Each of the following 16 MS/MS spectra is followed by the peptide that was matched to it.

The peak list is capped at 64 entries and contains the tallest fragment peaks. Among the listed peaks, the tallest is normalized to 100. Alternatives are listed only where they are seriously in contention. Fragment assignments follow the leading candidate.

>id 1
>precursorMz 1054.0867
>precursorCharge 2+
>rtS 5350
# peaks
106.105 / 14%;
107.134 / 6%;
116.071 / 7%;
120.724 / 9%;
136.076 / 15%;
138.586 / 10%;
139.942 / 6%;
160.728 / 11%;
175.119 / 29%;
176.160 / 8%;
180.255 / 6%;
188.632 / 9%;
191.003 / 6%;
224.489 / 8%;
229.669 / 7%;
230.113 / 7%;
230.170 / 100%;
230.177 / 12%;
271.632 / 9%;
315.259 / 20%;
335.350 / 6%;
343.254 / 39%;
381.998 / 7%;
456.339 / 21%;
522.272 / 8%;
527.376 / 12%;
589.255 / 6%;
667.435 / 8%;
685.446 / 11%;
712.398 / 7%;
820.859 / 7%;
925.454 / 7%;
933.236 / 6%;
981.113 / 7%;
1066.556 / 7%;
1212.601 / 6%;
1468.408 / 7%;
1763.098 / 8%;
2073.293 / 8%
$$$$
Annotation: {"230.170": "whole tag", "343.254": "b1", "175.119": "y1", "456.339": "b2", "315.259": "a1", "136.076": "imm. Y", "527.376": "b3", "685.446": "b5", "667.435": "b5-H2O", "1066.556": "y9", "230.113": "int AAS"}
ID: [TMT6plex]-LLAASIGADSTYAQLLDR - 0.90

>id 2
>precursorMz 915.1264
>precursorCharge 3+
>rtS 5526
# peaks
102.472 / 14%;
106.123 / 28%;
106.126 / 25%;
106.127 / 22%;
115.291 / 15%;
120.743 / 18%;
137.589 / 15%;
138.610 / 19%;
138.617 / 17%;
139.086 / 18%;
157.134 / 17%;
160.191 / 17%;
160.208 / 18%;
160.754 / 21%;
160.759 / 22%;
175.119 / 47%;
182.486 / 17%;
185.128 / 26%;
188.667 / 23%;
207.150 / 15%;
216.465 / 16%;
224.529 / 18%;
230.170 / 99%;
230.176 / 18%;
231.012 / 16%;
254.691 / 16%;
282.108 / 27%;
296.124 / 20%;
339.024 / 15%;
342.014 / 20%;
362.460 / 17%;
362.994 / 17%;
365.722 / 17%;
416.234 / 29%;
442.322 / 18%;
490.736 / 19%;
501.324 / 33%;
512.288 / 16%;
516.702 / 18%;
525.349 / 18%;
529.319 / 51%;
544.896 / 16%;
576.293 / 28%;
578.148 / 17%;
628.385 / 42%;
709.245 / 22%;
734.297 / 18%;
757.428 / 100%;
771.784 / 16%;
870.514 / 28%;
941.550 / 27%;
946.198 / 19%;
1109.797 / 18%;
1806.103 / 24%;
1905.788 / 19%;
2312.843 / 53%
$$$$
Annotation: {"757.428": "b5", "230.170": "whole tag", "529.319": "b3", "175.119": "y1", "628.385": "b4", "501.324": "a3", "416.234": "b2", "870.514": "b6", "576.293": "y5", "941.550": "b7"}
ID: [TMT6plex]-EGIVELALDPSELDLDNDAMAQR - 0.90

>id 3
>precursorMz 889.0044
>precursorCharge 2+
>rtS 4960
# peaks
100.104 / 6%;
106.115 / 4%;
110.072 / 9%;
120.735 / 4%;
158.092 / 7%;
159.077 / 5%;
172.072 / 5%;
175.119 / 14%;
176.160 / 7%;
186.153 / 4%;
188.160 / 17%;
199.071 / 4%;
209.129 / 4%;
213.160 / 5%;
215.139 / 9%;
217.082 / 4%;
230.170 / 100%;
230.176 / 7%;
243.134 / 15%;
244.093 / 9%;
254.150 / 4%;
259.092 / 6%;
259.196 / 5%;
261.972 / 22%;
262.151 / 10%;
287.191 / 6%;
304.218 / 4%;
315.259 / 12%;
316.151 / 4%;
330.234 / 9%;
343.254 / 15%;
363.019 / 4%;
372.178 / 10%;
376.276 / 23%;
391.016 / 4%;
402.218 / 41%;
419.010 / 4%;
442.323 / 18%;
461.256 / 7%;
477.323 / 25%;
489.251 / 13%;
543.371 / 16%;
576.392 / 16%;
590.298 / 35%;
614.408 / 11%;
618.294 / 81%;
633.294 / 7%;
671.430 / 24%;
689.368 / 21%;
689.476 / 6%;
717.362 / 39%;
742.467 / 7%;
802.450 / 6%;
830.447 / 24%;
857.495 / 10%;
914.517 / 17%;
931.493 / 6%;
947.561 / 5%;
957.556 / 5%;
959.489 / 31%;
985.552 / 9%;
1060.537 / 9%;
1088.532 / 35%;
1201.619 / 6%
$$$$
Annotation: {"230.170": "whole tag", "618.294": "b4", "402.218": "b2", "717.362": "b5", "590.298": "a4", "1088.532": "b8", "959.489": "b7", "477.323": "y2", "830.447": "b6", "376.276": "y1", "689.368": "a5", "576.392": "y3", "489.251": "b3", "372.178": "int LEE", "1060.537": "a8", "461.256": "a3", "931.493": "a7", "1201.619": "b9", "689.476": "y4", "802.450": "a6", "287.191": "b1", "259.196": "a1", "947.561": "y6", "316.151": "int SEV"}
ID: [TMT6plex]-GDSEVLEEIVTK[TMT6plex] - 0.99

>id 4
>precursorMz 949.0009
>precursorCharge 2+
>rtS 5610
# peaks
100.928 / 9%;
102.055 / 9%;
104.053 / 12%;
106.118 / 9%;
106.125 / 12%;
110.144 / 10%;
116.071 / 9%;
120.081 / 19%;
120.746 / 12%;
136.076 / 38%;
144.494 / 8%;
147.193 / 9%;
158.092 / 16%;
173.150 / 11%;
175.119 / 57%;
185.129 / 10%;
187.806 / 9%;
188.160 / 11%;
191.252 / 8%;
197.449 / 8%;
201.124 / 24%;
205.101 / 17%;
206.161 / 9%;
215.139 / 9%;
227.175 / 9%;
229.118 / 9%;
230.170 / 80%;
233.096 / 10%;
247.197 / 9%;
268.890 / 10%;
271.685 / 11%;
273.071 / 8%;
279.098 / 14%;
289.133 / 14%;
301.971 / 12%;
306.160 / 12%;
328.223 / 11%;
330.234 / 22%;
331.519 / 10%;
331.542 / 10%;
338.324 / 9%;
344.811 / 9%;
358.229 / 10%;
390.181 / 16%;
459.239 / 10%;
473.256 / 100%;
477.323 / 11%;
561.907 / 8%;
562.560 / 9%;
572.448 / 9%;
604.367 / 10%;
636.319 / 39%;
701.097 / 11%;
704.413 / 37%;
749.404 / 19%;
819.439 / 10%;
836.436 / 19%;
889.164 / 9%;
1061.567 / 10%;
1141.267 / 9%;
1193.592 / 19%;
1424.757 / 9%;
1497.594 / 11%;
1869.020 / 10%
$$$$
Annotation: {"473.256": "b2", "230.170": "whole tag", "175.119": "y1", "636.319": "b3", "136.076": "imm. Y", "704.413": "y6", "201.124": "int IS", "330.234": "a1", "749.404": "b4", "1193.592": "b8", "836.436": "b5", "205.101": "int TM-CO", "158.092": "y1-NH3", "390.181": "y3-NH3", "289.133": "y2-NH3", "279.098": "int DY", "104.053": "imm. M", "306.160": "y2", "328.223": "int LLT", "358.229": "b1", "819.439": "y7", "233.096": "int TM", "185.129": "int AL", "1061.567": "y9", "215.139": "int LT", "102.055": "imm. E", "227.175": "int LL", "1424.757": "y12"}
ID: [TMT6plex]-QDYISLEDALLTMR - 0.99

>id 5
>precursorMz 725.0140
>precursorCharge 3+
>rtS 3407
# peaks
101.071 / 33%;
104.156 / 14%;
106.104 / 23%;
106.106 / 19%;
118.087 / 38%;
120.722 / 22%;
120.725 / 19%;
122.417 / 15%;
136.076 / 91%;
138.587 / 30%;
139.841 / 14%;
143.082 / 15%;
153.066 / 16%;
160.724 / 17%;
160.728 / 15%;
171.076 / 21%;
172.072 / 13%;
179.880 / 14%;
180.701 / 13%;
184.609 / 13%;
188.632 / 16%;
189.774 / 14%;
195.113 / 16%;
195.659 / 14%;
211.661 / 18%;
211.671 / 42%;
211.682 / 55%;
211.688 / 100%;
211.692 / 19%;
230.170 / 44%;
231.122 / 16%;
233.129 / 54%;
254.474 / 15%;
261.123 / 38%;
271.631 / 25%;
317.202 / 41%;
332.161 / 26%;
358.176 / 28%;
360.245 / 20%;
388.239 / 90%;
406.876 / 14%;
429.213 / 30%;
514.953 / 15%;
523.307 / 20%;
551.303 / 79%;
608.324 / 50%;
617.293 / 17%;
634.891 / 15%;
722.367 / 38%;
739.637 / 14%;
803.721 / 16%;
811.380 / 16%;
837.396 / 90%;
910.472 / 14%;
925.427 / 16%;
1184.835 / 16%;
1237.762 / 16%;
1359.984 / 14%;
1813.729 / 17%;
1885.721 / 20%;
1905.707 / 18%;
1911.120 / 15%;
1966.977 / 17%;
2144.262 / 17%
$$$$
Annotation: {"136.076": "imm. Y", "388.239": "b2", "837.396": "b6", "551.303": "b3", "608.324": "b4", "230.170": "whole tag", "317.202": "b1", "722.367": "b5", "118.087": "y1", "101.071": "imm. Q", "429.213": "int PPYA", "358.176": "int PPY", "332.161": "int PYA", "360.245": "a2", "523.307": "a3", "617.293": "int PPYATS"}
ID: [TMT6plex]-SAYGNDSSTQPPYATSQAV - 0.90

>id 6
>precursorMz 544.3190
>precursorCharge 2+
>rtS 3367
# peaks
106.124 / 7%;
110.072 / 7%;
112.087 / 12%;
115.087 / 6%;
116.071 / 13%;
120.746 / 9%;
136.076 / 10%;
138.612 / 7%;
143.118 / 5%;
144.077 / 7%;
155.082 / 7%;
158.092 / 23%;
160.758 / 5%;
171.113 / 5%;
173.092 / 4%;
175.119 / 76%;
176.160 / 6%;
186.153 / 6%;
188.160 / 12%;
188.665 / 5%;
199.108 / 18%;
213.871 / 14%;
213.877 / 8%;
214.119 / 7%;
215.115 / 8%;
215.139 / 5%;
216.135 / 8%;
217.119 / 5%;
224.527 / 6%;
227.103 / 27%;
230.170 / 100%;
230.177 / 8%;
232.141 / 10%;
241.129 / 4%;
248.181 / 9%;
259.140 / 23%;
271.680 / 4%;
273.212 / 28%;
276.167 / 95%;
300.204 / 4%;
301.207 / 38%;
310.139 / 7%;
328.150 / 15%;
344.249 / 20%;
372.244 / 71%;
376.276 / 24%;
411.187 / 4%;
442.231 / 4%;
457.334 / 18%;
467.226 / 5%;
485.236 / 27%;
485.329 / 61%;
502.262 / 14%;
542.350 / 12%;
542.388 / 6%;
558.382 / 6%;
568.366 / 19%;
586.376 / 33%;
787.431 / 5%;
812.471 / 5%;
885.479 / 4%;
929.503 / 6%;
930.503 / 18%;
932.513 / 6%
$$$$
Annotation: {"230.170": "whole tag", "276.167": "y2", "175.119": "y1", "372.244": "b2", "485.329": "b3", "301.207": "b1", "586.376": "b4", "273.212": "a1", "485.236": "y4-NH3", "227.103": "int PE", "259.140": "y2-NH3", "158.092": "y1-NH3", "344.249": "a2", "568.366": "b4-H2O", "199.108": "int TP", "457.334": "a3", "328.150": "int TPE", "502.262": "y4", "112.087": "imm. R-NH3", "310.139": "int TPE-H2O", "558.382": "a4", "812.471": "b6", "215.139": "int IT", "787.431": "y7", "171.113": "int TP-CO"}
ID: [TMT6plex]-AAITPETR - 0.99

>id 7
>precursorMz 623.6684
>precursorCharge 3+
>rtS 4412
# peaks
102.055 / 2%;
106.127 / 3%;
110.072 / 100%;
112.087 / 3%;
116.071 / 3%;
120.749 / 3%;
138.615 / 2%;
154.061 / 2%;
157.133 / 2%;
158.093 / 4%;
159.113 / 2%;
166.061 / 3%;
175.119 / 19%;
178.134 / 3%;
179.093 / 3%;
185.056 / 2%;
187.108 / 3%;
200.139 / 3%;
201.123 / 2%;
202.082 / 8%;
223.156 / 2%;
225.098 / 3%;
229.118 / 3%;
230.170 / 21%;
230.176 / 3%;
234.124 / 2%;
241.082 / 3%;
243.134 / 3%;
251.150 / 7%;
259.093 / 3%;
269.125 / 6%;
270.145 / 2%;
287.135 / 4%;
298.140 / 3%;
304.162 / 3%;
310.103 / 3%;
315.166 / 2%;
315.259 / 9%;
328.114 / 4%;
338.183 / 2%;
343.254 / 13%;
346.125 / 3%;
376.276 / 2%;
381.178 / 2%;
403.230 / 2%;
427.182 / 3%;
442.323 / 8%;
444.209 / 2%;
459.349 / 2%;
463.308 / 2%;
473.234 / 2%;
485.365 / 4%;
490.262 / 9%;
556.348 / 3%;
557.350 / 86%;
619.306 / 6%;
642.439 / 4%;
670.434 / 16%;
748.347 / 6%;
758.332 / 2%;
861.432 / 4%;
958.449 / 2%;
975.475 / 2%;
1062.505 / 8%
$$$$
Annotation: {"110.072": "imm. H", "557.350": "b3", "230.170": "whole tag", "175.119": "y1", "670.434": "b4", "343.254": "b1", "490.262": "y4", "315.259": "a1", "1062.505": "y9", "202.082": "int SN", "442.323": "b2", "251.150": "int LH", "619.306": "y5", "748.347": "y6", "328.114": "int EES-H2O", "642.439": "a4", "861.432": "y7", "287.135": "y2-NH3", "158.093": "y1-NH3", "187.108": "int SV", "304.162": "y2", "112.087": "imm. R-NH3", "225.098": "int HS", "259.093": "int EE", "346.125": "int EES", "243.134": "int IE", "241.082": "int EE-H2O", "229.118": "int DL", "975.475": "y8", "201.123": "int DL-CO", "958.449": "y8-NH3", "102.055": "imm. E", "338.183": "int LHS", "223.156": "int LH-CO", "159.113": "int SV-CO", "315.166": "int SNI", "473.234": "y4-NH3", "403.230": "y3", "444.209": "int SNIE"}
ID: [TMT6plex]-IVDLHSNIEESVER - 0.99

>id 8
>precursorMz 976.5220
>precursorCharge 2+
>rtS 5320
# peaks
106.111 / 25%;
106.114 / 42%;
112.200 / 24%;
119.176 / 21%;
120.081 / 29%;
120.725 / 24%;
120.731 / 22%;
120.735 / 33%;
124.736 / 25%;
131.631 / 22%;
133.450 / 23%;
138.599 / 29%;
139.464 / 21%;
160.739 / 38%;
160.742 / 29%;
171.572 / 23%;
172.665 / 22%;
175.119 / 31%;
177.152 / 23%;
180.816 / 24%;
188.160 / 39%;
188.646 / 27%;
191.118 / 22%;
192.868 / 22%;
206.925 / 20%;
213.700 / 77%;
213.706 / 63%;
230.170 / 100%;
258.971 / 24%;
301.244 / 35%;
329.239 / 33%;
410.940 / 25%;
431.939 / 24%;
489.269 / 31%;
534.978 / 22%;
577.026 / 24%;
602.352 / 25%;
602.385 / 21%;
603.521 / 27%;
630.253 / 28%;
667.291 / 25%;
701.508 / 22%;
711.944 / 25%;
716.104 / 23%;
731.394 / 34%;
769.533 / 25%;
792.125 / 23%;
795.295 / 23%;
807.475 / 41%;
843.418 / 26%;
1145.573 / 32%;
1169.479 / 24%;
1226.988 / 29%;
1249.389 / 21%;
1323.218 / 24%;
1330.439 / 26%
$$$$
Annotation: {"230.170": "whole tag", "807.475": "y7", "301.244": "a1", "731.394": "b4", "329.239": "b1", "1145.573": "b8", "489.269": "b2", "175.119": "y1", "120.081": "imm. F", "602.352": "b3"}
ID: [TMT6plex]-VC[Carbamidomethyl]IEELGDTTIVAFR - 0.90

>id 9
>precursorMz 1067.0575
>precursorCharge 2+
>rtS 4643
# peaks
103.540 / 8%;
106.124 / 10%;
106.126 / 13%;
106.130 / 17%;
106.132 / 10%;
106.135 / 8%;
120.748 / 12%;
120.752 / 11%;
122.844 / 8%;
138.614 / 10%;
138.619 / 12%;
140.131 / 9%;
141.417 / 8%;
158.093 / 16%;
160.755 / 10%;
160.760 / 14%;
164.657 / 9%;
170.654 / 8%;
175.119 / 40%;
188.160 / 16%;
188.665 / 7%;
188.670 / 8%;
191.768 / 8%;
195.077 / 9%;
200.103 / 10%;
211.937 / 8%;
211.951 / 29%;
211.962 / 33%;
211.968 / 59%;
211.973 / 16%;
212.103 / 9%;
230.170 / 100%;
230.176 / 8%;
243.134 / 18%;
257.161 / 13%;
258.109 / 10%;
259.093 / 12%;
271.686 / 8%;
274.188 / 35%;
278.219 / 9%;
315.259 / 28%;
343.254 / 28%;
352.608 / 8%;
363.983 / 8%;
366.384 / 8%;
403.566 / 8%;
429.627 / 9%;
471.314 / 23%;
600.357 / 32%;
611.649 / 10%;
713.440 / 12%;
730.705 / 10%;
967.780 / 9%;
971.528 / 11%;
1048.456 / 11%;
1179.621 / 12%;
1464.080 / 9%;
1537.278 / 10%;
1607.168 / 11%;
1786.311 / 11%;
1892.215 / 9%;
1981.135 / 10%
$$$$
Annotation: {"230.170": "whole tag", "175.119": "y1", "274.188": "y2", "600.357": "b3", "343.254": "b1", "315.259": "a1", "471.314": "b2", "158.093": "y1-NH3", "257.161": "y2-NH3", "713.440": "b4", "971.528": "b6"}
ID: [TMT6plex]-IQEIEEM[Oxidation]QAQTIAEVR - 0.90

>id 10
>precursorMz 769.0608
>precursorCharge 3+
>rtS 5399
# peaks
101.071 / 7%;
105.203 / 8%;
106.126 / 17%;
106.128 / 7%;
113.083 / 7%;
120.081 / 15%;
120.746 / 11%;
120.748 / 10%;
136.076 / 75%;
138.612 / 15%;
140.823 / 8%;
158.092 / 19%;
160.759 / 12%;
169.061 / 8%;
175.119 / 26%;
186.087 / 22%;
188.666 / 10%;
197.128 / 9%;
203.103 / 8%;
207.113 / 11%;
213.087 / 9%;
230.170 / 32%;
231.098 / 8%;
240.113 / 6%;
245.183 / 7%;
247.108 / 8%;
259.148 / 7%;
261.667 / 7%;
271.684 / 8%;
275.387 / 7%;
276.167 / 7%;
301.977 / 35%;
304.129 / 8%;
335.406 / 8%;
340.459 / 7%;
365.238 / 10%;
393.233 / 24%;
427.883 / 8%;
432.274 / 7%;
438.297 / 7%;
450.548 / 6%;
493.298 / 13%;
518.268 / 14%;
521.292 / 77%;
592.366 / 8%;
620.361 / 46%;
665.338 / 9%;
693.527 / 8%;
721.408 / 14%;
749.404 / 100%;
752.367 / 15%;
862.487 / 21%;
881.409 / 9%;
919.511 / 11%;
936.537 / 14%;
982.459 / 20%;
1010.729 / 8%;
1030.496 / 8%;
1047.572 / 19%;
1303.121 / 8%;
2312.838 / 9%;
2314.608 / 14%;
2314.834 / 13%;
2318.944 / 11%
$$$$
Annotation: {"749.404": "b4", "521.292": "b2", "136.076": "imm. Y", "620.361": "b3", "230.170": "whole tag", "175.119": "y1", "393.233": "b1", "186.087": "int GQ", "862.487": "b5", "982.459": "y9", "1047.572": "b7", "158.092": "y1-NH3", "752.367": "y7", "120.081": "imm. F", "518.268": "y5", "721.408": "a4", "493.298": "a2", "919.511": "b6", "365.238": "a1", "881.409": "y8", "213.087": "int TE-H2O", "665.338": "y6", "203.103": "int TE-CO", "231.098": "int TE", "592.366": "a3", "276.167": "y2", "101.071": "imm. Q"}
ID: [TMT6plex]-YQVELGQYLTESFGNATR - 0.99

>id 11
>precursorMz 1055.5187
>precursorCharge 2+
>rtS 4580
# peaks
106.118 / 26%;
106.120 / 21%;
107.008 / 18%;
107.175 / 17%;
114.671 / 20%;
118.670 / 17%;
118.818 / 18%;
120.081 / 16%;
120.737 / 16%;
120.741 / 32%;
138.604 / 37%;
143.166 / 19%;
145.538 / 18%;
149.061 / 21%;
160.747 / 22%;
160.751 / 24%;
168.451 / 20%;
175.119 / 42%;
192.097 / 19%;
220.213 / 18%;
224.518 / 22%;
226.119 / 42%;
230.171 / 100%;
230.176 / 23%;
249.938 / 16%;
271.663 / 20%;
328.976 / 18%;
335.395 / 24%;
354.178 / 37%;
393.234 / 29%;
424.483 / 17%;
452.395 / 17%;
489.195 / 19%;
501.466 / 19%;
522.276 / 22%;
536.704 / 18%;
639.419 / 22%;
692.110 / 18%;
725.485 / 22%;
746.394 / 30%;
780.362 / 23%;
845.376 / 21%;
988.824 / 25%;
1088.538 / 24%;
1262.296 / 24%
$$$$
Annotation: {"230.171": "whole tag", "175.119": "y1", "746.394": "y6", "393.234": "b1", "780.362": "b4", "522.276": "b2", "120.081": "imm. F"}
ID: [TMT6plex]-YEEELEINDFPQQAR - 0.90

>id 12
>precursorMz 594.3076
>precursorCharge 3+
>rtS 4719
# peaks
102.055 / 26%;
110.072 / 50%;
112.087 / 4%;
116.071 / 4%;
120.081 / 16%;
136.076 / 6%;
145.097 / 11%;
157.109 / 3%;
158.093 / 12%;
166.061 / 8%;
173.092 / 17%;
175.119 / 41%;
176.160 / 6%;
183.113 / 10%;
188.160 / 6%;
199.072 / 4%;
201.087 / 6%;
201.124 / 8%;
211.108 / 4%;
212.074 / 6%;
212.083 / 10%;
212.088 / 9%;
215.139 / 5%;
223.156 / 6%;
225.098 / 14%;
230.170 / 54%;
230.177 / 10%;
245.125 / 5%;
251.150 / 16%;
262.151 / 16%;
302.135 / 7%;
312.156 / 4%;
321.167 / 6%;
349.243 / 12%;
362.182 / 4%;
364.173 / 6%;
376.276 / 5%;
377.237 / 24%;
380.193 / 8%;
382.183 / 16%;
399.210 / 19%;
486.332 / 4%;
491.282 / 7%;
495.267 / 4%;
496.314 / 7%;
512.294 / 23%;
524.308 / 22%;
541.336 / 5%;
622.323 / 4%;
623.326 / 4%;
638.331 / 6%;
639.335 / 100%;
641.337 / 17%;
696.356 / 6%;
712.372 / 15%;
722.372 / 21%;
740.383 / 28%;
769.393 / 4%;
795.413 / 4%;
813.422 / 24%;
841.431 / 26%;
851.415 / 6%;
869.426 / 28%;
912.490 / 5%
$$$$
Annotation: {"639.335": "b3", "230.170": "whole tag", "110.072": "imm. H", "175.119": "y1", "740.383": "b4", "869.426": "b5", "102.055": "imm. E", "841.431": "a5", "813.422": "y7", "377.237": "b1", "512.294": "y4", "524.308": "b2", "722.372": "b4-H2O", "399.210": "y3", "173.092": "int TA", "641.337": "y5", "120.081": "imm. F", "262.151": "y2", "382.183": "y3-NH3", "251.150": "int IH", "712.372": "y6", "225.098": "int HS", "349.243": "a1", "158.093": "y1-NH3", "145.097": "int TA-CO", "183.113": "int VT-H2O", "380.193": "int EIH", "201.124": "int VT", "302.135": "int TAE", "496.314": "a2", "201.087": "int AE", "851.415": "b5-H2O", "223.156": "int IH-CO", "912.490": "y8", "245.125": "y2-NH3", "495.267": "y4-NH3", "623.326": "y5-H2O", "795.413": "y7-H2O", "112.087": "imm. R-NH3", "362.182": "int EIH-H2O", "157.109": "y1-H2O"}
ID: [TMT6plex]-FFDTEVTAEIHSR - 0.99

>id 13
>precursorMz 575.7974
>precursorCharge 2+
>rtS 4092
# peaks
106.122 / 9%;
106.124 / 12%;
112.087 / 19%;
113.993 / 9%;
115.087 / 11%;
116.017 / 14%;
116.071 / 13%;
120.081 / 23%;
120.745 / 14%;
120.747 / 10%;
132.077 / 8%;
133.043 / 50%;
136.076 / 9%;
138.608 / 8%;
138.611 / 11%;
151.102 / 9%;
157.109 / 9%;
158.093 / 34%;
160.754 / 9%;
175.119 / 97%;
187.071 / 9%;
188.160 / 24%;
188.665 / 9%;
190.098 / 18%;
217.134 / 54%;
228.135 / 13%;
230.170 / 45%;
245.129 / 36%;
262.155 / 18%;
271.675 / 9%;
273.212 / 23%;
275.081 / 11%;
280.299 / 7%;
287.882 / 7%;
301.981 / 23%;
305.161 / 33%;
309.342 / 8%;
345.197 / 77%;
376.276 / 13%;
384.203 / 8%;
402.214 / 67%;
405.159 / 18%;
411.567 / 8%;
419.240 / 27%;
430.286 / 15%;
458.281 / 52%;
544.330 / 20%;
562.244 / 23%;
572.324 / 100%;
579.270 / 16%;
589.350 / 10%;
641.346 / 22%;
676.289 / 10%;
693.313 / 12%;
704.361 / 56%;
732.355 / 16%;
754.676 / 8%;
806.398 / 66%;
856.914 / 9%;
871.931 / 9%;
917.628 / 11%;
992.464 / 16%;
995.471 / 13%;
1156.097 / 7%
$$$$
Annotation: {"572.324": "b3", "175.119": "y1", "345.197": "b1", "402.214": "y3-NH3", "806.398": "y6", "704.361": "a4", "217.134": "int PF-CO", "458.281": "b2", "133.043": "imm. C(cam)", "230.170": "whole tag", "245.129": "int PF", "158.093": "y1-NH3", "305.161": "y2-NH3", "419.240": "y3", "120.081": "imm. F", "562.244": "y4-NH3", "544.330": "a3", "112.087": "imm. R-NH3", "405.159": "int C[Carbamidomethyl]PF", "732.355": "b4", "579.270": "y4", "430.286": "a2", "228.135": "int LN", "693.313": "y5", "275.081": "int NC[Carbamidomethyl]", "676.289": "y5-NH3", "157.109": "y1-H2O"}
ID: [TMT6plex]-DLNC[Carbamidomethyl]PFR - 0.99

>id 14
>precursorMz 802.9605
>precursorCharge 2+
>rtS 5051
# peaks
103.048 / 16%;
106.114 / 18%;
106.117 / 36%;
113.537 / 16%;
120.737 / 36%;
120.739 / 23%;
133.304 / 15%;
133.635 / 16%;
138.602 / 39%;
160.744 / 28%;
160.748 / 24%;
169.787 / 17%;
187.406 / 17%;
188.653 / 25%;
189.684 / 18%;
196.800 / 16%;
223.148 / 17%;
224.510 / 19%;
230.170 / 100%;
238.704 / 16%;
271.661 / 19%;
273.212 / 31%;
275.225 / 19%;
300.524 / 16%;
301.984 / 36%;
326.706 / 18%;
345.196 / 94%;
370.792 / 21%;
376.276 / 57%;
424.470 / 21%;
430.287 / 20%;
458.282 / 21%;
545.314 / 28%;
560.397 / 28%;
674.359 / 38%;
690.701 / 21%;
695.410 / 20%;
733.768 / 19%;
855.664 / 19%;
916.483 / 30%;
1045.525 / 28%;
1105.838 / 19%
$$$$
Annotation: {"230.170": "whole tag", "345.196": "b1", "376.276": "y1", "674.359": "b4", "916.483": "b6", "545.314": "b3", "560.397": "y3", "1045.525": "b7", "458.282": "b2", "430.287": "a2"}
ID: [TMT6plex]-DLSEELEALK[TMT6plex] - 0.99

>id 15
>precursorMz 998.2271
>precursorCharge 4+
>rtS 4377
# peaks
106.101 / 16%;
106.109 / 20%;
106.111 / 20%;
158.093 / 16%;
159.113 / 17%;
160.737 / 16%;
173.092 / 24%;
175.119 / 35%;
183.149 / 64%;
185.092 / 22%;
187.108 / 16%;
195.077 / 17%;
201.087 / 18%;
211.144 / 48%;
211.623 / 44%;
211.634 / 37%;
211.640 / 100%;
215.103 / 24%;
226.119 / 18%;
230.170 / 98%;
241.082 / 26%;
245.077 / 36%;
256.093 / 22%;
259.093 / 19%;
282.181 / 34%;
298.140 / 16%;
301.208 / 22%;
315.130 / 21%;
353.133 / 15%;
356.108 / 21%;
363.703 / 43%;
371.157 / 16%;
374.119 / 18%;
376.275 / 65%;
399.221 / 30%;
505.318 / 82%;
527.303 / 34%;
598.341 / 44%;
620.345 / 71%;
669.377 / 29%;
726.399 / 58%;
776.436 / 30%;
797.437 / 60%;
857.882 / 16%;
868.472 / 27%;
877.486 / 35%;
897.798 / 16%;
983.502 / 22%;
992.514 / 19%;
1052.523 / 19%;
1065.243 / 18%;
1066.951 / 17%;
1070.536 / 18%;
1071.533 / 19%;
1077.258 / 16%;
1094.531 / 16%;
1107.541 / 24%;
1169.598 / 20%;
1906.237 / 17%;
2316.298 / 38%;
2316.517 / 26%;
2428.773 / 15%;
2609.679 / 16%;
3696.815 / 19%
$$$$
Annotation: {"230.170": "whole tag", "505.318": "y2", "620.345": "y3", "376.275": "y1", "797.437": "b7", "726.399": "b6", "598.341": "b4", "877.486": "y6", "527.303": "b3", "282.181": "int API", "776.436": "y5", "669.377": "b5", "868.472": "b8", "1107.541": "y8", "301.208": "b1", "983.502": "b9", "315.130": "int GAAD", "356.108": "int EED-H2O", "1169.598": "b11", "992.514": "y7", "1071.533": "b10 isotope", "1052.523": "b10-H2O", "1070.536": "b10", "374.119": "int EED", "298.140": "int PEA"}
ID: [TMT6plex]-APEAAGAADSVGATTSVAPIAEEDEEDVDDTGVDEK[TMT6plex] - 0.90

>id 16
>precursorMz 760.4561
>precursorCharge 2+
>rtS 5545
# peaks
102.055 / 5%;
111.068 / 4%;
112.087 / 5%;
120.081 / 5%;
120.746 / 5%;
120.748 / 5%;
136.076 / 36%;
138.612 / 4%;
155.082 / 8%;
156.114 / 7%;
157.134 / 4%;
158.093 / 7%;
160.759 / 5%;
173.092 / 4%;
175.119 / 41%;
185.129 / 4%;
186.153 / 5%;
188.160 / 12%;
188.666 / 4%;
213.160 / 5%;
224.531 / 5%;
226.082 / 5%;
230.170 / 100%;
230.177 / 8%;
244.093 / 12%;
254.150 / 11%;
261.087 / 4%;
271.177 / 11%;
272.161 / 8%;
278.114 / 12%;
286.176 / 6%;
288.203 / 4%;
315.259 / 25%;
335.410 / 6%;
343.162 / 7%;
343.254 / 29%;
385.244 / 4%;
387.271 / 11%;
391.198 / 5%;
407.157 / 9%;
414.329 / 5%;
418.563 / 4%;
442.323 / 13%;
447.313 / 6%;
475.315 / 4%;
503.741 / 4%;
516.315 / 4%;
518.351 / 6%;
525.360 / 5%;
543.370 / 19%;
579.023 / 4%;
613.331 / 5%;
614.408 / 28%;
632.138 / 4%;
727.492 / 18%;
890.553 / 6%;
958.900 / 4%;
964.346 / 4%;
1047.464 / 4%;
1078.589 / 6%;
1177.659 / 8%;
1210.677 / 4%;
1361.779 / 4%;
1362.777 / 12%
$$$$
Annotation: {"230.170": "whole tag", "175.119": "y1", "136.076": "imm. Y", "343.254": "b1", "614.408": "b4", "315.259": "a1", "543.370": "b3", "727.492": "b5", "442.323": "b2", "244.093": "int NE", "278.114": "int YN", "254.150": "int VTA-H2O", "387.271": "y3", "271.177": "y2-NH3", "407.157": "int YNE", "272.161": "int VTA", "155.082": "int TA-H2O", "1177.659": "y10", "343.162": "int NEV", "158.093": "y1-NH3", "890.553": "b6", "286.176": "int TAI", "1078.589": "y9", "213.160": "int VL", "102.055": "imm. E", "414.329": "a2", "525.360": "b3-H2O", "112.087": "imm. R-NH3", "226.082": "int NE-H2O", "391.198": "int IYN", "613.331": "y5-NH3", "185.129": "int AI", "173.092": "int TA", "288.203": "y2", "385.244": "int VTAI", "157.134": "int AI-CO", "516.315": "y4"}
ID: [TMT6plex]-IVTAIYNEVLR - 0.99

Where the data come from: Species sampled: Drosophila melanogaster. Sample details: material: whole embryos; time: 3-5 h after egg laying (post-MZT); extract: iPOND streptavidin pull-down of EdU-labelled nascent chromatin; multiplexed conditions: EdU pulse and thymidine chase replicates. Protease used: trypsin. The method of fragmentation was HCD.